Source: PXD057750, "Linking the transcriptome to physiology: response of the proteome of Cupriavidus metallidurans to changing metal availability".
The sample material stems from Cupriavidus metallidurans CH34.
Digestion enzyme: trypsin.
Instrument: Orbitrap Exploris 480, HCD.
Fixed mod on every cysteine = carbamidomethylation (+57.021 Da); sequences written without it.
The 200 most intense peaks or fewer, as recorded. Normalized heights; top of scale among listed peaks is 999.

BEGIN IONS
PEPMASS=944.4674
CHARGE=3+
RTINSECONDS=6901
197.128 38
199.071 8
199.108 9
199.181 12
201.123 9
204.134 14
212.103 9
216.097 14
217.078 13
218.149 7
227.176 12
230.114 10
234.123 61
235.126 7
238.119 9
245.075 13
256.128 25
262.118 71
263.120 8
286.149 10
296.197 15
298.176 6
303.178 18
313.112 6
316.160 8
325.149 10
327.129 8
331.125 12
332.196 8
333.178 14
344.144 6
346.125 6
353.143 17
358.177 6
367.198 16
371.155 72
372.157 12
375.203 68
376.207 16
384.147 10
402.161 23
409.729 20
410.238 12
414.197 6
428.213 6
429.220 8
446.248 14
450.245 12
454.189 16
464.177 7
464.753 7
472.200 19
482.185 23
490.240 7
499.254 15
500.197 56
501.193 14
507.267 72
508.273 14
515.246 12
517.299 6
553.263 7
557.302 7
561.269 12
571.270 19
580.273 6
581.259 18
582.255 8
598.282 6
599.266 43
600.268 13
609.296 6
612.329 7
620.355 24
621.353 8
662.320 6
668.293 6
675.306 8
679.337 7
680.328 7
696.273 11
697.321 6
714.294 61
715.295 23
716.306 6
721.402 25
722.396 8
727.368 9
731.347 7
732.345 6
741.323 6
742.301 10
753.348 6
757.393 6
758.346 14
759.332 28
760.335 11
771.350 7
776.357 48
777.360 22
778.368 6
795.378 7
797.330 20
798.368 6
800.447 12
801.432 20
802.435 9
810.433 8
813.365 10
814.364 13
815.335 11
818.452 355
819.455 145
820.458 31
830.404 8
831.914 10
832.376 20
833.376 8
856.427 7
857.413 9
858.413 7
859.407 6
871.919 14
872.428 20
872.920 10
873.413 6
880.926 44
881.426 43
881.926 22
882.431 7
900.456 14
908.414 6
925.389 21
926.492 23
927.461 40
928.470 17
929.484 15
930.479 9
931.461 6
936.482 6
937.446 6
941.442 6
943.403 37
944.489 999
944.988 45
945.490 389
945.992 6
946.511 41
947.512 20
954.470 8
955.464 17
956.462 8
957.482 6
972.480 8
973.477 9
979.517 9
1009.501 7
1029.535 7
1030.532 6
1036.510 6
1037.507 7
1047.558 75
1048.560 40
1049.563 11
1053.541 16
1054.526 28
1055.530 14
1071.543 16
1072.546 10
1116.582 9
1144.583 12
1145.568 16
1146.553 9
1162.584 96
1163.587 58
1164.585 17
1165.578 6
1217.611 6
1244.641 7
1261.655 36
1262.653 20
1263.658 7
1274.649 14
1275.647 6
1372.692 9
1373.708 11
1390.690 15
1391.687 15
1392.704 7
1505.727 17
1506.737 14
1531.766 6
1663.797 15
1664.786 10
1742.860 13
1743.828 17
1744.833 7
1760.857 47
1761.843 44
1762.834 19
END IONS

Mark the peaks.
y2 (303.18), y3 (450.25), y4 (507.27), y5 (620.36), y6 (721.40), y7 (818.45), y7++ (409.73), y8 (946.51), y9 (1047.56), y10 (1162.58), y11 (1261.66), y12 (1390.69), y13 (1505.73), y15 (1663.80), y16 (1760.86), y16++ (880.93), b2 (262.12), b3 (375.20), b5 (561.27), b6 (675.31), b7 (776.36), b9 (972.48), b10 (1071.54), y2-NH3 (286.15), y4-NH3 (490.24), y7-H2O (800.45), y7-NH3 (801.43), y8-H2O++ (464.75), y10-H2O (1144.58), y10-NH3 (1145.57), y12-H2O (1372.69), y14-NH3++ (795.38), y16-NH3 (1743.83), y16-H2O++ (871.92), b3-NH3 (358.18), b7-H2O (758.35), b7-NH3 (759.33), b9-H2O (954.47), b10-H2O (1053.54), b10-NH3 (1054.53), a2 (234.12), a9 (944.49), int PV (197.13), int TP (199.11), int TQ-H2O (212.10), int NT (216.10), int TQ (230.11), int PGT-H2O (238.12), int DE (245.08), int PGT (256.13), int PVV (296.20), int TPV (298.18), int DNT-H2O (313.11), int DNT (331.13), int FIA (332.20), int DEV (344.14), int TDE (346.13), int PGTD (371.16), int ADNT (402.16), int IADN (414.20), int TQPT (428.21), int PGTDE (500.20), int PGTDEV (599.27), a2 isotope (235.13), b2 isotope (263.12), int PGTD isotope (372.16), b3 isotope (376.21), y4 isotope (508.27), int PGTDEV isotope (600.27), y5 isotope (621.35), b7-NH3 isotope (760.34), b7 isotope (777.36), b7 2nd isotope (778.37), y7-NH3 isotope (802.44), y7 isotope (819.46), y7 2nd isotope (820.46), y16-H2O++ isotope (872.43), y16++ isotope (881.43), y16++ 2nd isotope (881.93), y16++ 3rd isotope (882.43), a9 isotope (945.49), y8 isotope (947.51), b9 isotope (973.48), y9 isotope (1048.56), y9 2nd isotope (1049.56), b10-NH3 isotope (1055.53), b10 isotope (1072.55), y10 isotope (1163.59), y10 2nd isotope (1164.59), y11 isotope (1262.65), y11 2nd isotope (1263.66), y12 isotope (1391.69), y13 isotope (1506.74), y16-NH3 isotope (1744.83)

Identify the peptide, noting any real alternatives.
NFIADNTPVVPGTDEVDTQPTLGFQR 99%

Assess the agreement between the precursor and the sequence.
Against the calculated m/z of 944.4664, the error is +1.1 ppm.